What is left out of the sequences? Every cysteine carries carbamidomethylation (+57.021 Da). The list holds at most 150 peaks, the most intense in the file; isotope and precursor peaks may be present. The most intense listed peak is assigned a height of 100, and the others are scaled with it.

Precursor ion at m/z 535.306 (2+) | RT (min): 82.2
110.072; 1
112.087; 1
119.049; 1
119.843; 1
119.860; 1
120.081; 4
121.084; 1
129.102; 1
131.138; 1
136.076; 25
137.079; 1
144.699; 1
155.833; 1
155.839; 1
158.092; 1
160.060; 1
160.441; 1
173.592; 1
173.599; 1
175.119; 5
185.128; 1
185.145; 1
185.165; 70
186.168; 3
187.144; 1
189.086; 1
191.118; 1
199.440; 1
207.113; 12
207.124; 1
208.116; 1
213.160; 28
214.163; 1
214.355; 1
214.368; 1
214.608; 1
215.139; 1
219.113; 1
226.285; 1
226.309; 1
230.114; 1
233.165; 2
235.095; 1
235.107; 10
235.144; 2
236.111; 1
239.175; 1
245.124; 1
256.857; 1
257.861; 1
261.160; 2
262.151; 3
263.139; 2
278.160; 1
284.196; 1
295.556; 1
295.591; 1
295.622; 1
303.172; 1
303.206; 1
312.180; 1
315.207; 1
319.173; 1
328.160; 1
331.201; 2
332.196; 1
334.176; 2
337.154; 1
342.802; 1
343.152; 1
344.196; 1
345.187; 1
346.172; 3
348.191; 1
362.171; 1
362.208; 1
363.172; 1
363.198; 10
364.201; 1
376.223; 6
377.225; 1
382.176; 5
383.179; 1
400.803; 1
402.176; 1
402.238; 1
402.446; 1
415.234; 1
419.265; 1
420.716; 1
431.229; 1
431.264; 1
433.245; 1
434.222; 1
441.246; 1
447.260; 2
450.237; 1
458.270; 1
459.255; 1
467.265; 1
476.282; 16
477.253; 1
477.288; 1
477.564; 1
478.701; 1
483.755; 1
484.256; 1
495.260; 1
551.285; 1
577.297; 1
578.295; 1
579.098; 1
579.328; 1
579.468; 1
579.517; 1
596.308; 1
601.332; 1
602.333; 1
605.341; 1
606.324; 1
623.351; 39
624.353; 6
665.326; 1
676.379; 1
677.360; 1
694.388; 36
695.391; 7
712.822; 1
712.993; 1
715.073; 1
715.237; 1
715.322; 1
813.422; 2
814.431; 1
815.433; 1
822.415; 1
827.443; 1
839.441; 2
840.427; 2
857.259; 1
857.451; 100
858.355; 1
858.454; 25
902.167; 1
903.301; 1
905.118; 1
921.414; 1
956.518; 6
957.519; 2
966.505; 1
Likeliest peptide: LVYAFLTSR
Match confidence: secure, 99%
Modifications: none
Elemental formula: C51H80N12O13
Theoretical neutral mass: 1068.5968 Da
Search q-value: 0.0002
From protein: Nucleolar GTPase/ATPase p130 (A0A0F7SJ29)
Location: 73-81
Organism: Phaffia rhodozyma
Residues whose order the peaks leave open: none
Ions assigned: y7 = 857.451; a2 = 185.165; y5 = 623.351; y6 = 694.388; b2 = 213.160; y7 isotope = 858.454; Y immonium = 136.076; y4 = 476.282; internal YA-28 = 207.113; internal YA = 235.107; y3 = 363.198; y6 isotope = 695.391; y8 = 956.518; b3 = 376.223; y5 isotope = 624.353; y1 = 175.119; internal YAF = 382.176; F immonium = 120.081; y3-17 = 346.172; a2 isotope = 186.168; y2 = 262.151; y7-17 = 840.427; y8 isotope = 957.519; internal FL-28 = 233.165; y7-18 = 839.441; internal FL = 261.160; internal VY-28 = 235.144; internal VY = 263.139; internal VYA = 334.176; b4 = 447.260; y2-17 = 245.124; internal YAFL = 495.260; y4 isotope = 477.288; b2 isotope = 214.163; y4-17 = 459.255; internal AFL = 332.196; y5-17 = 606.324; y1-17 = 158.092; y5^2+ = 312.180; Y immonium isotope = 137.079; internal AF = 219.113; y6-18 = 676.379; internal YA-28 isotope = 208.116; a4 = 419.265; y5-18 = 605.341; internal YAF isotope = 383.179; y5-18^2+ = 303.172; internal FLT = 362.208; y3 isotope = 364.201; internal YA isotope = 236.111; y6-17 = 677.360; y3-18 = 345.187; y4-18 = 458.270; internal LT = 215.139; b3 isotope = 377.225; internal TS = 189.086; y7-17^2+ = 420.716; internal LT-28 = 187.144; internal AF-28 = 191.118; internal FLT-18 = 344.196; internal AFLT = 433.245; R-17 immonium = 112.087; F immonium isotope = 121.084

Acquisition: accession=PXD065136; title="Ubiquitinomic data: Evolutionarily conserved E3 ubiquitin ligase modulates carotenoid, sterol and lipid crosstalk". The sample was prepared from Phaffia rhodozyma. Conditions of this sample: strain: CBS 6938; genotype: wild type; material: cells; time: 12 h culture; extract: K-ε-GG ubiquitin remnant peptide enrichment. For digestion, trypsin was used. Peptides were fragmented with HCD and the spectra were recorded on Q Exactive HF-X.